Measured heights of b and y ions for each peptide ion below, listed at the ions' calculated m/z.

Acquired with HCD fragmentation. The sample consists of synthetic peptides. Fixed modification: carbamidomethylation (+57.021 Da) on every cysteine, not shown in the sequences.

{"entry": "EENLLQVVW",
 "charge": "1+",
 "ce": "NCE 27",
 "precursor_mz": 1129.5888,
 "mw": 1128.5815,
 "peaks": [[205.0972, 8, "y(1)"], [259.0925, 6, "b(2)"], [304.1656, 13, "y(2)"], [373.1354, 37, "b(3)"], [403.2340, 2, "y(3)"], [486.2195, 61, "b(4)"], [531.2925, 19, "y(4)"], [599.3035, 53, "b(5)"], [644.3766, 4, "y(5)"], [727.3621, 57, "b(6)"], [826.4305, 100, "b(7)"], [925.4989, 34, "b(8)"]]}

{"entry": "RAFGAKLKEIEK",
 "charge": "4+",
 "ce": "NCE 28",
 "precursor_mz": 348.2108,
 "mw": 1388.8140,
 "peaks": [[147.1128, 37, "y(1)"], [228.1455, 100, "b(2)"], [276.1554, 20, "y(2)"], [316.1874, 2, "b(6)++"], [320.2026, 4, "y(8)+++"], [323.6921, 2, "y(5)++"], [334.5345, 11, "b(9)+++"], [339.2097, 3, "y(9)+++"], [372.2292, 5, "b(10)+++"], [372.7294, 12, "b(7)++"], [375.2139, 27, "b(3)"], [380.2342, 11, "y(6)++"], [389.2395, 17, "y(3)"], [415.2434, 4, "b(11)+++"], [432.2354, 47, "b(4)"], [436.7769, 9, "b(8)++"], [444.2816, 18, "y(7)++"], [479.8002, 12, "y(8)++"], [501.2982, 14, "b(9)++"], [503.2725, 28, "b(5)"], [508.3109, 31, "y(9)++"], [518.2820, 18, "y(4)"], [557.8402, 3, "b(10)++"], [631.3674, 19, "b(6)"], [646.3770, 19, "y(5)"], [744.4515, 9, "b(7)"], [759.4611, 20, "y(6)"], [872.5465, 1, "b(8)"], [887.5560, 4, "y(7)"]]}

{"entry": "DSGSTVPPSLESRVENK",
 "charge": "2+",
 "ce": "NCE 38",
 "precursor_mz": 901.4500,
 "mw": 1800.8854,
 "peaks": [[147.1128, 2, "y(1)"], [203.0663, 7, "b(2)"], [260.0877, 8, "b(3)"], [261.1557, 4, "y(2)"], [347.1198, 4, "b(4)"], [390.1983, 1, "y(3)"], [448.1674, 5, "b(5)"], [487.7669, 1, "y(8)++"], [489.2667, 1, "y(4)"], [531.2829, 2, "y(9)++"], [547.2358, 2, "b(6)"], [579.8093, 19, "y(10)++"], [628.3357, 46, "y(11)++"], [645.3679, 1, "y(5)"], [732.3999, 12, "y(6)"], [861.4424, 5, "y(7)"], [974.5266, 5, "y(8)"], [1061.5586, 10, "y(9)"], [1158.6113, 22, "y(10)"], [1255.6641, 100, "y(11)"], [1354.7325, 3, "y(12)"], [1455.7802, 1, "y(13)"]]}

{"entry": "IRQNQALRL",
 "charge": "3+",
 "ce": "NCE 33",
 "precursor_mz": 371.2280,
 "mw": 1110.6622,
 "peaks": [[132.1019, 3, "y(1)"], [199.6292, 1, "b(3)++"], [201.1472, 1, "y(3)++"], [236.6657, 1, "y(4)++"], [256.6506, 13, "b(4)++"], [270.1924, 26, "b(2)"], [288.2030, 72, "y(2)"], [320.6799, 3, "b(5)++"], [356.1985, 1, "b(6)++"], [398.2510, 21, "b(3)"], [401.2871, 100, "y(3)"], [412.7405, 1, "b(7)++"], [472.3242, 67, "y(4)"], [499.7963, 12, "y(8)++"], [512.2939, 35, "b(4)"], [600.3828, 6, "y(5)"], [640.3525, 6, "b(5)"], [711.3896, 2, "b(6)"], [714.4257, 1, "y(6)"]]}

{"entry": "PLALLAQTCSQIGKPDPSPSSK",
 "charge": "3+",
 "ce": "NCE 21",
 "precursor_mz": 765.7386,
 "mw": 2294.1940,
 "peaks": [[147.1128, 3, "y(1)"], [211.1441, 40, "b(2)"], [282.1812, 45, "b(3)"], [395.2653, 50, "b(4)"], [418.2296, 5, "y(4)"], [471.7482, 3, "y(9)++"], [500.2589, 9, "y(10)++"], [508.3493, 47, "b(5)"], [556.8010, 3, "y(11)++"], [579.3865, 21, "b(6)"], [602.3144, 46, "y(6)"], [620.8303, 2, "y(12)++"], [664.3463, 4, "y(13)++"], [707.4450, 10, "b(7)"], [741.4109, 6, "b(14)++"], [744.3616, 16, "y(14)++"], [794.8854, 26, "y(15)++"], [808.4927, 5, "b(8)"], [814.3941, 21, "y(8)"], [847.4507, 35, "b(16)++"], [858.9147, 41, "y(16)++"], [894.4332, 100, "y(17)++"], [942.4891, 4, "y(9)"], [950.9753, 58, "y(18)++"], [999.5106, 7, "y(10)"], [1007.5173, 27, "y(19)++"], [1043.0359, 71, "y(20)++"], [1099.5779, 8, "y(21)++"], [1183.6140, 3, "b(11)"], [1296.6980, 5, "b(12)"], [1353.7195, 2, "b(13)"]]}

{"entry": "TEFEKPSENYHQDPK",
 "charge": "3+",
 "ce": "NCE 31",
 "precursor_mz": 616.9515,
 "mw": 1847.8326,
 "peaks": [[147.1128, 14, "y(1)"], [231.0975, 22, "b(2)"], [244.1656, 100, "y(2)"], [378.1660, 6, "b(3)"], [507.2086, 6, "b(4)"], [607.7755, 10, "y(10)++"], [624.3100, 2, "y(5)"], [635.3035, 4, "b(5)"], [671.8229, 6, "y(11)++"], [681.8017, 3, "b(11)++"], [736.3442, 4, "y(12)++"], [745.8309, 2, "b(12)++"], [803.3444, 59, "b(13)++"], [809.8784, 10, "y(13)++"], [1214.5437, 5, "y(10)"], [1225.5371, 2, "b(10)"]]}

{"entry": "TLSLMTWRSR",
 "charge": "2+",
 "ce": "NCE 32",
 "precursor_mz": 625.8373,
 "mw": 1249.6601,
 "peaks": [[175.1190, 32, "y(1)"], [215.1390, 8, "b(2)"], [302.1711, 6, "b(3)"], [518.7715, 6, "y(8)++"], [604.3314, 14, "y(4)"], [705.3791, 4, "y(5)"], [836.4196, 5, "y(6)"], [949.5037, 100, "y(7)"], [1036.5356, 4, "y(8)"], [1076.5558, 10, "b(9)"]]}